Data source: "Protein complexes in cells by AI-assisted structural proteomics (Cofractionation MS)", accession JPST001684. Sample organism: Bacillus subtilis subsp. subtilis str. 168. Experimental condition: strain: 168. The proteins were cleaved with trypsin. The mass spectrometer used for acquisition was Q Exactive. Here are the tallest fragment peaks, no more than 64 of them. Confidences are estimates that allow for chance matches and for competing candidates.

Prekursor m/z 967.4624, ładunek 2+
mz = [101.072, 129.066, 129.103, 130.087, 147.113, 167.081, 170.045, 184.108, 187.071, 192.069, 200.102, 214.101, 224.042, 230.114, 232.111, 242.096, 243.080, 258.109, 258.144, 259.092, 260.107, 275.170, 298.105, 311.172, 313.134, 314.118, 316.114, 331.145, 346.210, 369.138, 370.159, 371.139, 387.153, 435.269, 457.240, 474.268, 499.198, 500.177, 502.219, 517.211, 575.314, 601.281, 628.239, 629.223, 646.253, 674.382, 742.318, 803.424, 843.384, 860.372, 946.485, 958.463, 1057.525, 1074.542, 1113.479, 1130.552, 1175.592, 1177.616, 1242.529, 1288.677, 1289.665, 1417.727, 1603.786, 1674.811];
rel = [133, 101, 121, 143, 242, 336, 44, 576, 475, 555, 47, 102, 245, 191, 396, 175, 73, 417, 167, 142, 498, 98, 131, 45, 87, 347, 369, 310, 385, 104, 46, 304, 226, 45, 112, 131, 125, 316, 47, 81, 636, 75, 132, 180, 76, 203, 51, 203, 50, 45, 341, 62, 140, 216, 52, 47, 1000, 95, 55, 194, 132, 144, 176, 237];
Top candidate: QMAGEEITQE[+14.0157]EVTQAQK (prob. 0.85)
PTMs: methylation on E10
Mass error: +0.2 ppm
Matched intensity: 81%
Peak annotations: 101.072 (a1+), 129.066 (AG internal), 129.103 (y1-H2O+), 130.087 (y1-NH3+), 147.113 (y1+), 187.071 (GE internal), 200.102 (QA internal), 230.114 (TQ internal), 232.111 (a2+), 242.096 (b2-H2O+), 243.080 (b2-NH3+), 258.109 (AGE internal), 258.144 (y2-NH3+), 259.092 (EE internal), 260.107 (b2+), 275.170 (y2+), 298.105 (GEE-H2O internal), 313.134 (b3-H2O+), 314.118 (b3-NH3+), 316.114 (GEE internal), 331.145 (b3+), 346.210 (y3+), 370.159 (b4-H2O+), 371.139 (b4-NH3+), 387.153 (AGEE internal), 457.240 (y4-NH3+), 474.268 (y4+), 499.198 (b5-H2O+), 500.177 (b5-NH3+), 517.211 (b5+), 575.314 (y5+), 628.239 (b6-H2O+), 629.223 (b6-NH3+), 646.253 (b6+), 674.382 (y6+), 742.318 (b7-NH3+), 803.424 (y7+), 860.372 (b8+), 946.485 (y8+), 958.463 (parent-H2O++), 1057.525 (y9-NH3+), 1074.542 (y9+), 1113.479 (b10-H2O+), 1175.592 (y10+), 1242.529 (b11-H2O+), 1288.677 (y11+), 1417.727 (y12+), 1603.786 (y14+), 1674.811 (y15+)